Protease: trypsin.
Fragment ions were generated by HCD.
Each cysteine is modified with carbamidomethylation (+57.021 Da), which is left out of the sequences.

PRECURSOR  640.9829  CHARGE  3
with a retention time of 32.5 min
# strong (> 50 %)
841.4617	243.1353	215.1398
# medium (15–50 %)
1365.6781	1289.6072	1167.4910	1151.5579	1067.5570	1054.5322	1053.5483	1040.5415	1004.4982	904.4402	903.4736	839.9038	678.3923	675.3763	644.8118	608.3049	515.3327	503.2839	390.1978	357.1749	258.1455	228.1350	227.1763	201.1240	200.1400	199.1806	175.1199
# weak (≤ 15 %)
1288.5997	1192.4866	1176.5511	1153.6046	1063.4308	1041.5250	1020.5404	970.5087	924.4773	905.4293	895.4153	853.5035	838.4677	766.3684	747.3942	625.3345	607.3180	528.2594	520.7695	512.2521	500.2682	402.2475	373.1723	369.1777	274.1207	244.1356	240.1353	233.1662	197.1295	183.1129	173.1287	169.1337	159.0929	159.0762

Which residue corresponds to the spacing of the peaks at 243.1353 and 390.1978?
Gap of 147.0625 observed, consistent with residue mass 147.0684 for phenylalanine (F).

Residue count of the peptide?
A total of 16 residues.

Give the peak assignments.
503.28 y(4)
1004.50 y(8)
1151.56 y(9) +F
1288.60 y(10) +H
644.81 y(10)²⁺
839.90 y(14)²⁺
904.44 y(15)²⁺ +E
243.14 b(2) +IE
390.20 b(3) +F
766.37 b(13)²⁺
258.15 y(2)-H2O
373.17 y(3)-NH3
895.42 y(15)-H2O²⁺
215.14 a(2)
1289.61 y(10) 13C

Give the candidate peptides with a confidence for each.
IEFSGVHFCNNILNEK (prob. 99%)

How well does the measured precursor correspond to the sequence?
+3.6 ppm, based on a calculated m/z of 640.9806.